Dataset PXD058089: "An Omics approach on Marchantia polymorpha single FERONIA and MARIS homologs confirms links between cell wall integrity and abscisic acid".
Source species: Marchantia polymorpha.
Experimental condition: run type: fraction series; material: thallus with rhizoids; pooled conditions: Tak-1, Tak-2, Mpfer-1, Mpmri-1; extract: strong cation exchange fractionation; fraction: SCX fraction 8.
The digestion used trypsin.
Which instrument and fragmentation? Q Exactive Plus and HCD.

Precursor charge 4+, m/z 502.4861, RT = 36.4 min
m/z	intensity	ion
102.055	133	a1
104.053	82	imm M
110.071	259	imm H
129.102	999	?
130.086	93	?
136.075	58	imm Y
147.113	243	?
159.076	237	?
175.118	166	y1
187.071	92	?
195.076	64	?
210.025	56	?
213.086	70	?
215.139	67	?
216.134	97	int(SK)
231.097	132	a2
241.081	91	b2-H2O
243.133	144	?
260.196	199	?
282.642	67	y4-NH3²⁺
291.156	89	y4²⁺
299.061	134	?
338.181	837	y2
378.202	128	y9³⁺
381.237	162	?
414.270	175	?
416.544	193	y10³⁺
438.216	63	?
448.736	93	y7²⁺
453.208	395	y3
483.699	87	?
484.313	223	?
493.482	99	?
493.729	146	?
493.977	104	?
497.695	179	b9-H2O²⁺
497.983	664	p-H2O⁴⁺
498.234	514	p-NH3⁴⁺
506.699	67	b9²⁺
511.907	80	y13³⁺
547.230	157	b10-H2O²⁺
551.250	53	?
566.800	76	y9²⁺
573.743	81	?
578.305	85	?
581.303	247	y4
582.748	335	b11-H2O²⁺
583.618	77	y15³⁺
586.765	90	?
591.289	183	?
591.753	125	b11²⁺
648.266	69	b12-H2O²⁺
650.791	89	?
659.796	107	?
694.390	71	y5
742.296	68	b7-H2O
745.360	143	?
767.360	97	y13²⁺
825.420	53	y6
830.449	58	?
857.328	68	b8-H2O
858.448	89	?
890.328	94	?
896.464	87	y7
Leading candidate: EESKGNDDHVAMIKDYR (confidence 0.99)
Precursor mass error: -0.5 ppm; Matched intensity: 56%; Bond coverage: 12 of 16; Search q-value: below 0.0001; From protein: 14-3-3 domain-containing protein (AXG93_1130s1190, A0A176VJA6); Residues: 76-92; Order not shown by the fragments: S3-K4, G5-D7
Probable second peptide in the scan: RGDYVPGLK/2 at m/z 502.78, with 147.113 [y1]; 260.196 [y2]; 414.270 [y4]; 591.289 [b5]; 745.360 [b7]; 858.448 [b8]